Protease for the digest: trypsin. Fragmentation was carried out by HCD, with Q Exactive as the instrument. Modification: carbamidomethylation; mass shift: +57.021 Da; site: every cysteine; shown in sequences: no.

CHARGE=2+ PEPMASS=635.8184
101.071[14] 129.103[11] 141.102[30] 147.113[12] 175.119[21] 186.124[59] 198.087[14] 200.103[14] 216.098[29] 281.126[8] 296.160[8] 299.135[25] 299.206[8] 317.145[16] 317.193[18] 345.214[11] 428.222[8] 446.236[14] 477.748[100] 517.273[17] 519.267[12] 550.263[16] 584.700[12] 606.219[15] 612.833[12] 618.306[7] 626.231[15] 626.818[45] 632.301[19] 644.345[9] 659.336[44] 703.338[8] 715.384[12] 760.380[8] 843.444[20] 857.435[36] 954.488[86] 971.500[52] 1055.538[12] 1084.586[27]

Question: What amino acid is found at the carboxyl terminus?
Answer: K, lysine.

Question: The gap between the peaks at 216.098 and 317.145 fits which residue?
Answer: The distance between the peaks is 101.047, which fits the residue mass of threonine (T), 101.048.

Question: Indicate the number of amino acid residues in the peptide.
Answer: It contains 12 residues.

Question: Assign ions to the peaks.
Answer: [(147.113, "y1"), (659.336, "y6"), (760.380, "y7"), (857.435, "y8"), (954.488, "y9"), (477.748, "y9^2+"), (1055.538, "y10"), (216.098, "b2"), (317.145, "b3"), (129.103, "y1-H2O"), (519.267, "y10-H2O^2+"), (198.087, "b2-H2O"), (299.135, "b3-H2O"), (101.071, "a1"), (626.818, "prec-H2O^2+"), (296.160, "internal TPP")]

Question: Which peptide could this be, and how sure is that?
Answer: QSTPPTPGQTEK
Conf.: 0.99